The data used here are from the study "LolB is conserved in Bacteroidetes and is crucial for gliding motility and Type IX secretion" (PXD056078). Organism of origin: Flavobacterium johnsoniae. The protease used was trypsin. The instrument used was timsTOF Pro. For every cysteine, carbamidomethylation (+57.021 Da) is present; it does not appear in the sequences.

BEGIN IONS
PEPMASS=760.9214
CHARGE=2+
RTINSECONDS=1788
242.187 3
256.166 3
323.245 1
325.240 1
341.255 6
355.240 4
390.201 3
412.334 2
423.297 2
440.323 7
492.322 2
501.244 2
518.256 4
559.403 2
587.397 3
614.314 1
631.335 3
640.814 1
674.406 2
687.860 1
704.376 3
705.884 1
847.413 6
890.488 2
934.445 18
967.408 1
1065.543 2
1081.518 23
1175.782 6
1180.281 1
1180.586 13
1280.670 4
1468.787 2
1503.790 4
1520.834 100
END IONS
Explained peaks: 242.19 -> b(2), 323.25 -> b(3)-H2O, 341.26 -> b(3), 390.20 -> y(3), 423.30 -> b(4)-NH3, 440.32 -> b(4), 518.26 -> y(4), 587.40 -> b(5), 614.31 -> y(5)-NH3, 631.34 -> y(5), 687.86 -> b(12)^2, 704.38 -> y(12)^2, 847.41 -> y(7), 890.49 -> b(8), 934.45 -> y(8), 1081.52 -> y(9), 1180.59 -> y(10), 1520.83 -> parent
Putative IDs:
* LKVVFSSEIQNEK: 0.99
Modified residues: none | Calculated monoisotopic mass: 1519.8246 Da | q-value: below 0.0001 | Protein: tRNA A37 threonylcarbamoyladenosine dehydratase (SAMN05444388_11579, A0A1M5V0P2) | Position in protein: 185-197 | Organism: Flavobacterium johnsoniae | Neutral mass: 1519.828 Da